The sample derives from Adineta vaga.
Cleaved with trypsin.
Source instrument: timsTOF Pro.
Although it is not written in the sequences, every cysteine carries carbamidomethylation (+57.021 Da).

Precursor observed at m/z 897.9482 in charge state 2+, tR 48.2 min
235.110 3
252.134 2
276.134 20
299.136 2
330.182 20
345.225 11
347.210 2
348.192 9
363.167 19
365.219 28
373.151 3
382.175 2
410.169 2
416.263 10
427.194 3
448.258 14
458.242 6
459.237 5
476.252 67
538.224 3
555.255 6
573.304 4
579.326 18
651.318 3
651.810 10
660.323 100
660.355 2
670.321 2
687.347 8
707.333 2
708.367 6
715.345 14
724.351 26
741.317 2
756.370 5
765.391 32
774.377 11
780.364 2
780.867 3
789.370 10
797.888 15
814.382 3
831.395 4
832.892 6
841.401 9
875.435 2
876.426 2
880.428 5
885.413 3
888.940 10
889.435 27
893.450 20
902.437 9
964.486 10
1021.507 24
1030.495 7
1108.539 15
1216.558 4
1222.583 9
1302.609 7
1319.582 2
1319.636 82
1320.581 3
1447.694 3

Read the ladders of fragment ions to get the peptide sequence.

For the precursor at m/z 897.9482 in charge state 2+, the neutral mass is 1793.882 Da.

The y ions, taken from the C-terminus, build up from water plus a proton (19.018):
y? 345.225: +326.207 = residues not identified by this step
y? 416.263: +71.038 = A
y? 579.326: +163.063 = Y
y? 708.367: +129.041 = E
y? 765.391: +57.024 = G
y? 893.450: +128.059 = Q
y? 964.486: +71.036 = A
y? 1021.507: +57.021 = G
y? 1108.539: +87.032 = S
y? 1222.583: +114.044 = N
y? 1319.636: +97.053 = P
y? 1447.694: +128.058 = Q
MH+ exceeds the last y ion by 347.20, corresponding to residues not identified by this step

Stepping through the b ions from the N-terminus, beginning from a proton (1.007):
b? 348.192: +347.185 = residues not identified by this step
b? 476.252: +128.060 = Q
b? 573.304: +97.052 = P
b? 687.347: +114.043 = N
b? 774.377: +87.030 = S
b? 831.395: +57.018 = G
b? 902.437: +71.042 = A
b? 1030.495: +128.058 = Q
b? 1216.558: +186.063 = a gap that could be W, or A + D, or E + G

Partial sequence: [347.185]QPNSGAQGEYA[326.207].

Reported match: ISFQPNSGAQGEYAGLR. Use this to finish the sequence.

ISF weighs 347.185, for the gap of 347.185.
GLR weighs 326.207, for the gap of 326.207.
Its calculated mass is 1793.870 Da, and the precursor gives 1793.882.

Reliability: almost certain, 99%
Ions assigned: 345.225 y(3), 416.263 y(4), 579.326 y(5), 708.367 y(6), 765.391 y(7), 893.450 y(8), 964.486 y(9), 1021.507 y(10), 1108.539 y(11), 1222.583 y(12), 1319.636 y(13), 660.323 y(13)++, 1447.694 y(14), 724.351 y(14)++, 797.888 y(15)++, 841.401 y(16)++, 348.192 b(3), 476.252 b(4), 573.304 b(5), 687.347 b(6), 774.377 b(7), 831.395 b(8), 902.437 b(9), 1030.495 b(10), 1216.558 b(12), 875.435 y(8)-H2O, 876.426 y(8)-NH3, 1302.609 y(13)-NH3, 651.318 y(13)-H2O++, 651.810 y(13)-NH3++, 715.345 y(14)-H2O++, 789.370 y(15)-NH3++, 832.892 y(16)-NH3++, 330.182 b(3)-H2O, 458.242 b(4)-H2O, 670.321 b(6)-NH3, 756.370 b(7)-H2O, 885.413 b(9)-NH3, 448.258 a(4), 888.940 p-H2O++, 889.435 p-NH3++, 235.110 int. SF, 276.134 int. FQ, 299.136 int. PNS, 363.167 int. SFQ, 427.194 int. QPNS, 555.255 int. PNSGAQ